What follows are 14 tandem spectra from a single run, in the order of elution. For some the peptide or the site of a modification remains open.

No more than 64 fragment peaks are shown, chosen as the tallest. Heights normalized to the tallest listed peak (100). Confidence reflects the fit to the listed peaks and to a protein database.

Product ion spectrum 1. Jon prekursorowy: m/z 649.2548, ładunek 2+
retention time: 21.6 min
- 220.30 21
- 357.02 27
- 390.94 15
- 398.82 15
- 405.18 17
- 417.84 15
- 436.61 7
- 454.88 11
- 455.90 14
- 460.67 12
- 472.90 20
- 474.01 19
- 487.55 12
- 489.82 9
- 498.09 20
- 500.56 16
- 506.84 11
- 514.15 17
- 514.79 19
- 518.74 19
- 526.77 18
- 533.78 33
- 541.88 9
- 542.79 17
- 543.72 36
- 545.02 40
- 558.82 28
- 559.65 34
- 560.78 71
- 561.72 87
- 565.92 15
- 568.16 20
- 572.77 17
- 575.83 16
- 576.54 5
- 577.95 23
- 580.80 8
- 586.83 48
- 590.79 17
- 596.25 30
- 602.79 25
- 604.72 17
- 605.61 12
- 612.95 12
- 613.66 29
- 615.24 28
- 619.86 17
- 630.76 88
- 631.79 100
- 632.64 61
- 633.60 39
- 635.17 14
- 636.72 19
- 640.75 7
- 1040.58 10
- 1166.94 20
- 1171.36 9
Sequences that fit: no reliable match

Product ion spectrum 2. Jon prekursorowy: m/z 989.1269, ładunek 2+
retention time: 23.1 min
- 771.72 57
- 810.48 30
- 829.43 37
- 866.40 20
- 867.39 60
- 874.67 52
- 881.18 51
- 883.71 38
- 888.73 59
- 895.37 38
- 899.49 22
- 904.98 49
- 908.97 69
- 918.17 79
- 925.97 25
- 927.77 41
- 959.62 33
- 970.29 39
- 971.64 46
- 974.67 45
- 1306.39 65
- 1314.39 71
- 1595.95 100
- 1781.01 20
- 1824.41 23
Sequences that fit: unknown

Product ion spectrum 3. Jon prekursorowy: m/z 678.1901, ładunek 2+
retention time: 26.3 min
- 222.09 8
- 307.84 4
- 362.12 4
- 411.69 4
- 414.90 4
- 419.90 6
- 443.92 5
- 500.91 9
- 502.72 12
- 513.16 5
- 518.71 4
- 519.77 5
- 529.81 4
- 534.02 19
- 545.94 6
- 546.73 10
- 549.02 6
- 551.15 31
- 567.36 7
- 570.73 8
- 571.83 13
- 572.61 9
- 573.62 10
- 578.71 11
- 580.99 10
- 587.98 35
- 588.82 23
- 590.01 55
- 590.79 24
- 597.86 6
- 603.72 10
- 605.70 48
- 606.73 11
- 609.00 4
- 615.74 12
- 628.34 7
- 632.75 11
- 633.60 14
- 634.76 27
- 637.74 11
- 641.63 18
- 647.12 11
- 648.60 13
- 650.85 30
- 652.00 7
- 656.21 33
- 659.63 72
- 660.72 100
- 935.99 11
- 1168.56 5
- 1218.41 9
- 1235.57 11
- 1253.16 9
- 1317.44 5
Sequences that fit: no confident match

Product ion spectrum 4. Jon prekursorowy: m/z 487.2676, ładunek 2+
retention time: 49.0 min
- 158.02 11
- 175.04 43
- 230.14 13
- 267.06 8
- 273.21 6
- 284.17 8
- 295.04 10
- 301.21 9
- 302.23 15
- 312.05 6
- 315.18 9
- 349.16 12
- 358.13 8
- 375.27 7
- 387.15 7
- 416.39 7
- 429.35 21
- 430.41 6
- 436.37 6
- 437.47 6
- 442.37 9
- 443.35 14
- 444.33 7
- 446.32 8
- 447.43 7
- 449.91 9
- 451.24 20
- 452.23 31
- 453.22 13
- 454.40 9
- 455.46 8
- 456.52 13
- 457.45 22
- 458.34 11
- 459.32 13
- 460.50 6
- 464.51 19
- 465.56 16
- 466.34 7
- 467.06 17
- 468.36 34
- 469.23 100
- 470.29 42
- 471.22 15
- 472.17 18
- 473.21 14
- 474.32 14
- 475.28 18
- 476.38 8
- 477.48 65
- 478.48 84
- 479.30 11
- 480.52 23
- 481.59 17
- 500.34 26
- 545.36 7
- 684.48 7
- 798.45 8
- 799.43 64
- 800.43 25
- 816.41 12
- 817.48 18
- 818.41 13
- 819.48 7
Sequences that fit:
- [TMT6plex]-AQAPSDR 60%
Fragment annotation:
y1 +R 175.04
y4 +PSD 474.32
y5 +A 545.36
b1 +[TMT6plex]-A 301.21
b2 +Q 429.35
b3 +A 500.34
b5 +PS 684.48
b6 +D 799.43
parent-H2O^2 478.48
b2+i 430.41
b6+i 800.43

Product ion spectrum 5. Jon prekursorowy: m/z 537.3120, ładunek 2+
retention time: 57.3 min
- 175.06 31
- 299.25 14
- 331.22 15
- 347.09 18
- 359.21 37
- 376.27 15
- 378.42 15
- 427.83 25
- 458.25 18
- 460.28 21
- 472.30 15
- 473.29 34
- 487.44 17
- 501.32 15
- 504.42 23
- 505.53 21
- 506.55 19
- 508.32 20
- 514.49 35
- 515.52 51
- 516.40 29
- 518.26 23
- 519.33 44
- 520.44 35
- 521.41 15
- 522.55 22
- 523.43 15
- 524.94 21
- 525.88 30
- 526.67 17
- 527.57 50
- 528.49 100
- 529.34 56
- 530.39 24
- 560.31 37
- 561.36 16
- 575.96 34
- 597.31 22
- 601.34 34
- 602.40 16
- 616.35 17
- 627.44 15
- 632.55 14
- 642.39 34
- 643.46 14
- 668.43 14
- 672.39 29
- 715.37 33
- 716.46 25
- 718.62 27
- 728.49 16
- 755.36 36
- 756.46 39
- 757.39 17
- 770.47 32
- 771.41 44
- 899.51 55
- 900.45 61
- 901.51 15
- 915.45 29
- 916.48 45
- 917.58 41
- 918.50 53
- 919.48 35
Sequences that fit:
- [TMT6plex]-ELEAVQR 80%
Fragment annotation:
y1 +R 175.06
y4 +AVQ 473.29
y6 +LE 715.37
b1 +[TMT6plex]-E 359.21
b2 +L 472.30
b3 +E 601.34
b4 +A 672.39
b5 +V 771.41
b6 +Q 899.51
a1 331.22
parent-H2O^2 528.49

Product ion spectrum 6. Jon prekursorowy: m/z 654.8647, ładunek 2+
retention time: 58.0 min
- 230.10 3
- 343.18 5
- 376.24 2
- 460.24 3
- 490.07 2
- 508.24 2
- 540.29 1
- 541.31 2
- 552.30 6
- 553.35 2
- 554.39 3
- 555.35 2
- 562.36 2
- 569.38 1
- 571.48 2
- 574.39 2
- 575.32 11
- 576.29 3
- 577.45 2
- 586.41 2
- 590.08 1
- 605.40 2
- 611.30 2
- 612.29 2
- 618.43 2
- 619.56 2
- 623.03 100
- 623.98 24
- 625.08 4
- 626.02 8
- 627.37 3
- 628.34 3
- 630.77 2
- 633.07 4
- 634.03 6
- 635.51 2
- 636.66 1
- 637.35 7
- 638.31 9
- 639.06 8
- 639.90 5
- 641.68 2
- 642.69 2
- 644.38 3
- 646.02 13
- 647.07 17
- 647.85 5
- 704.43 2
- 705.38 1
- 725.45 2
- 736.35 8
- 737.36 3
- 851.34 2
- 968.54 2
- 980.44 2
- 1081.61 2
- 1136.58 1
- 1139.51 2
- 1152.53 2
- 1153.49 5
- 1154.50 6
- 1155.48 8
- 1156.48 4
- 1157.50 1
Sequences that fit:
- [TMT6plex]-M[Oxidation]LDEQAK[TMT6plex] 90%
Molecular formula: C50[13C]8H99N11[15N]2O18S; Matched intensity: 9%
Fragment annotation:
y1 +K[TMT6plex] 376.24
y3 +QA 575.32
b3 +[TMT6plex]-M[Oxidation]LD 605.40
parent-H2O^2 646.02
y3+i 576.29

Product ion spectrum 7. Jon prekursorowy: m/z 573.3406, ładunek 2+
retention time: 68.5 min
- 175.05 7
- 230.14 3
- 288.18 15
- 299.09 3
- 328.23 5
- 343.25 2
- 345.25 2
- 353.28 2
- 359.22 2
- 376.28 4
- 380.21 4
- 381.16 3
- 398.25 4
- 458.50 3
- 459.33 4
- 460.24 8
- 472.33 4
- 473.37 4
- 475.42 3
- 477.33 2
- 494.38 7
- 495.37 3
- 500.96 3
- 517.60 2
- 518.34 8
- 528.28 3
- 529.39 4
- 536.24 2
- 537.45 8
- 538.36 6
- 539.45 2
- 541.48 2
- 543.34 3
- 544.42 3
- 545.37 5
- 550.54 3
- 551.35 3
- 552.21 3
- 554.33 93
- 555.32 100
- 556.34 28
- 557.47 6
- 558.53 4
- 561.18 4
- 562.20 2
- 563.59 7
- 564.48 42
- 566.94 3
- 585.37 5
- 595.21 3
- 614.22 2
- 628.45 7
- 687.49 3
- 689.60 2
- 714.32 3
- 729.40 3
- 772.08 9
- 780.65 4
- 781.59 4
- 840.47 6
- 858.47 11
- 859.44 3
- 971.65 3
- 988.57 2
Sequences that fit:
- [TMT6plex]-LEIESGLR 90%
Molecular formula: C47[13C]4H89N12[15N]O16; Matched intensity: 21%
Fragment annotation:
y1 +R 175.05
y2 +L 288.18
y3 +G 345.25
b1 +[TMT6plex]-L 343.25
b2 +E 472.33
b3 +I 585.37
b4 +E 714.32
b6 +SG 858.47
b7 +L 971.65
y5-H2O 543.34
b6-H2O 840.47
parent-H2O^2 564.48
b6+i 859.44

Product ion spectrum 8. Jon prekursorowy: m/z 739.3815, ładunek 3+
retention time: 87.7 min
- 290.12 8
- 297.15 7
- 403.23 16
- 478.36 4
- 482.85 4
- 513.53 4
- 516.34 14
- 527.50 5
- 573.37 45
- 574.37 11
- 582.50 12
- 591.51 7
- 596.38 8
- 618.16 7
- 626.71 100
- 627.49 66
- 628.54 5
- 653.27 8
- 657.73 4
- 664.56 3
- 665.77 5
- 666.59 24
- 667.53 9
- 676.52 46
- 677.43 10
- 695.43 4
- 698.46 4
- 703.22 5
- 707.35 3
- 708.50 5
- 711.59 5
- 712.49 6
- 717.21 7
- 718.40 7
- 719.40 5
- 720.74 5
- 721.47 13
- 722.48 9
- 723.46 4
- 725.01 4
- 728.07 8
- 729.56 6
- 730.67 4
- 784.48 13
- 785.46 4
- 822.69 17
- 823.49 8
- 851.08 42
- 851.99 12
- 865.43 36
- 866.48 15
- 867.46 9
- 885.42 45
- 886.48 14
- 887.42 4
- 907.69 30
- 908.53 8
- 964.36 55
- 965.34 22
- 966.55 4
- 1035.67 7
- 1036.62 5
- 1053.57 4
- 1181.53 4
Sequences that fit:
- [TMT6plex]-M[Oxidation]LYMTPAQAVEYGLIDR 85%
- [TMT6plex]-MLYM[Oxidation]TPAQAVEYGLIDR 10%
Molecular formula: C96[13C]4H159N22[15N]O29S2; Matched intensity: 65%
Fragment annotation (best match):
y2 +DR 290.12
y3 +I 403.23
y4 +L 516.34
y5 +G 573.37
y7 +EY 865.43
y8^2 +V 482.85
y12^2 666.59
b3 +[TMT6plex]-M[Oxidation]LY 653.27
b4 +M 784.48
b5 +T 885.42
b7 +PA 1053.57
b8 +Q 1181.53
b9^2 +A 626.71
b10^2 +V 676.52
b12^2 +EY 822.69
b13^2 +G 851.08
b14^2 +L 907.69
y6-H2O 718.40
y10^2 or b8-H2O^2 582.50
y8 or b15^2 964.36
y5+i 574.37
b4+i 785.46
y7+i 866.48
b5+i 886.48

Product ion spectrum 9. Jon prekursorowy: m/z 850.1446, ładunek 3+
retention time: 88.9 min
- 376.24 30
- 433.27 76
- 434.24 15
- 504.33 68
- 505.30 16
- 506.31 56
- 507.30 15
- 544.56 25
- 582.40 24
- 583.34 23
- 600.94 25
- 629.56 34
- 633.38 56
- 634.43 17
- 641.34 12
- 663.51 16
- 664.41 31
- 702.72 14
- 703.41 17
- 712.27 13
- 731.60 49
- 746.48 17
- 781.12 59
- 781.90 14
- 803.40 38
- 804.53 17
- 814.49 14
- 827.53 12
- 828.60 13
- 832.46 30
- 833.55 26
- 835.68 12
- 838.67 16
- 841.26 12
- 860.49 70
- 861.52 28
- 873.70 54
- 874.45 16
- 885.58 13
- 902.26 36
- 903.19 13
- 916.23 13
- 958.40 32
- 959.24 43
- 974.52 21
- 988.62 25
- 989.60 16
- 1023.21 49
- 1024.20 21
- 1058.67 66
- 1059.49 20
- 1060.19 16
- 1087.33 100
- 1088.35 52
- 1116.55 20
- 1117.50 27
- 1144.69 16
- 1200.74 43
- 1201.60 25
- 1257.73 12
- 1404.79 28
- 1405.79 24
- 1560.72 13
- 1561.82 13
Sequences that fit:
- [TMT6plex]-YLPNGAGAILGFGVQGGLEAGK[TMT6plex] via the M+1 peak 90%
Molecular formula: C111[13C]8H189N27[15N]2O32; Matched intensity: 41%
Fragment annotation:
y1 +K[TMT6plex] 376.24
y2 +G 433.27
y3 +A 504.33
y4 +E 633.38
y5 +L 746.48
y6 +G 803.40
y7 +G 860.49
y8 +Q 988.62
y9^2 +V 544.56
y10 +G 1144.69
y13^2 +LGF 731.60
y18^2 916.23
b2 +[TMT6plex]-YL 506.31
b12^2 702.72
b18^2 958.40
y15-H2O^2 814.49
b6-H2O 827.53
b15-H2O^2 835.68
y2+i 434.24
y3+i 505.30
b2+i 507.30
y4+i 634.43
y6+i 804.53
y7+i 861.52
y8+i 989.60

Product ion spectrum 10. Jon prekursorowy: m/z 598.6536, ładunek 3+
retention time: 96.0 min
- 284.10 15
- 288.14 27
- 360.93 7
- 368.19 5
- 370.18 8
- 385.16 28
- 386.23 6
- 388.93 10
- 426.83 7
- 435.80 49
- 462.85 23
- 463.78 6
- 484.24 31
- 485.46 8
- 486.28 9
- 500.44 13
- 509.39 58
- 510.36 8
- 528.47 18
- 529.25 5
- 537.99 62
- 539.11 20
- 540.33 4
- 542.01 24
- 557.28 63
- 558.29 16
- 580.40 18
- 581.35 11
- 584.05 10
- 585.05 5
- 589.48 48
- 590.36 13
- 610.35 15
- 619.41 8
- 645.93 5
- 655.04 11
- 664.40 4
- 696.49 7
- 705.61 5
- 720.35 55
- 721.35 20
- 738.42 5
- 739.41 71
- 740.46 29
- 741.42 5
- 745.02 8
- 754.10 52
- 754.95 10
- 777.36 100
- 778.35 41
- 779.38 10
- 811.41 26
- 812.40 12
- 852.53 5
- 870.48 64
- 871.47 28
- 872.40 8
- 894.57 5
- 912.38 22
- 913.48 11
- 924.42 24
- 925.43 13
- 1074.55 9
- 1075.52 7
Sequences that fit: unidentified

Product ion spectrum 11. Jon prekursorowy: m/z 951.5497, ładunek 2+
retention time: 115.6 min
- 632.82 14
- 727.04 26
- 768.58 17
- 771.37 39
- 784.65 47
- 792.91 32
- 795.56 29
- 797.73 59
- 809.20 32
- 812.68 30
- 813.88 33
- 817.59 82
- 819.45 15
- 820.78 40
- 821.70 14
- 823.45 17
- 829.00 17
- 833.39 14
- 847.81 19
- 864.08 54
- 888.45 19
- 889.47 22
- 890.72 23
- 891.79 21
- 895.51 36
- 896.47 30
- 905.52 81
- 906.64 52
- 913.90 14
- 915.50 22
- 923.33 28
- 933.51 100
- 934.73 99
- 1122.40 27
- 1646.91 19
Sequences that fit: no reliable match

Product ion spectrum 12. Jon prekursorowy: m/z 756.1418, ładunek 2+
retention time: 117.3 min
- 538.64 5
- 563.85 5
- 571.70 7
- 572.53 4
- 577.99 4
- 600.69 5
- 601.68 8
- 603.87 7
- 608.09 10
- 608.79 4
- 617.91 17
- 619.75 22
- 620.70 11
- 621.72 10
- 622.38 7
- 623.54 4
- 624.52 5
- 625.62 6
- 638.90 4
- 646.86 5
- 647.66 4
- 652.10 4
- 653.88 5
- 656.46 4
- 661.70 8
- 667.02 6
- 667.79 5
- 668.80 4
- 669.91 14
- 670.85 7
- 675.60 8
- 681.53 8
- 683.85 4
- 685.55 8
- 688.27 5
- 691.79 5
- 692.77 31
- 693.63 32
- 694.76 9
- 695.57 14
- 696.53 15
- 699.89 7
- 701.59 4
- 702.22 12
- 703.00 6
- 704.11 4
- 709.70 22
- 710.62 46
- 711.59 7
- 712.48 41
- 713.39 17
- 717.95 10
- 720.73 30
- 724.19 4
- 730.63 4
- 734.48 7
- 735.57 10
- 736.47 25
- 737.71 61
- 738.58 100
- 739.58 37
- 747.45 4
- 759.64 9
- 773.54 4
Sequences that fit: no peptide assigned

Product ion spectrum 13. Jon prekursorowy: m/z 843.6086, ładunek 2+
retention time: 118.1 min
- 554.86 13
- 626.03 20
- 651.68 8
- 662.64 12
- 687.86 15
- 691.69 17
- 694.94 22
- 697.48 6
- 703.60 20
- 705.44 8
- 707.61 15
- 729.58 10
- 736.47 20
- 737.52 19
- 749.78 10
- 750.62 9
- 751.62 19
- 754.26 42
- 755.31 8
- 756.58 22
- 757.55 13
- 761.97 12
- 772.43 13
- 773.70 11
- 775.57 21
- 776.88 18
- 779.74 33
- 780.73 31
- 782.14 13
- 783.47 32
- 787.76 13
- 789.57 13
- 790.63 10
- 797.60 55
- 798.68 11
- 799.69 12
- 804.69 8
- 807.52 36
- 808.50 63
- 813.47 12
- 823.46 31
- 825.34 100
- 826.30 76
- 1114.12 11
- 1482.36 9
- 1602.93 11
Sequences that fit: unknown

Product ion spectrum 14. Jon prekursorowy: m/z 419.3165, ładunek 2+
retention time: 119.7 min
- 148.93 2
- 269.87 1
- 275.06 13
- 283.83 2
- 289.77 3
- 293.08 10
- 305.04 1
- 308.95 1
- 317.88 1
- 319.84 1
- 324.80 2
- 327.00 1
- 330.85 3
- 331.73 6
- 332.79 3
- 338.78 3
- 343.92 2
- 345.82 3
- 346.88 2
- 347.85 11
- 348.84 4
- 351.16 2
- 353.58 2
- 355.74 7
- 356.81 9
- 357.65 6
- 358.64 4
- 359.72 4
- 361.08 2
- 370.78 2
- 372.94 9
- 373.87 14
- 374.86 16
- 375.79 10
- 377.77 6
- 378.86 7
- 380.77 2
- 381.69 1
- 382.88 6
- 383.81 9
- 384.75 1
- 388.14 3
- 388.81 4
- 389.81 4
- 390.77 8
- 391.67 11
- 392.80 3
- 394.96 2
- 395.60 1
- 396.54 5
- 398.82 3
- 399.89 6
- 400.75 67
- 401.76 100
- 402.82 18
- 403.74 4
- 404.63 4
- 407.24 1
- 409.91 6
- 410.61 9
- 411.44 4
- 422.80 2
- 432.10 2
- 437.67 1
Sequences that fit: none found

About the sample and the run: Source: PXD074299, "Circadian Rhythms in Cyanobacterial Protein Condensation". The analysed material came from Synechococcus elongatus PCC 7942 = FACHB-805. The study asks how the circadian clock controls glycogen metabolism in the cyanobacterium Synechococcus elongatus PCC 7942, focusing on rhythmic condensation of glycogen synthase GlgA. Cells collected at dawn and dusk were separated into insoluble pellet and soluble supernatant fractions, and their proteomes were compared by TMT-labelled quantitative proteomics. Recorded for this sample: strain: PCC 7942; time: dawn; extract: soluble supernatant fraction. The digestion used trypsin. Acquisition: CID on Orbitrap Fusion Lumos. Fragments were measured at unit resolution, so match them within 0.5 m/z.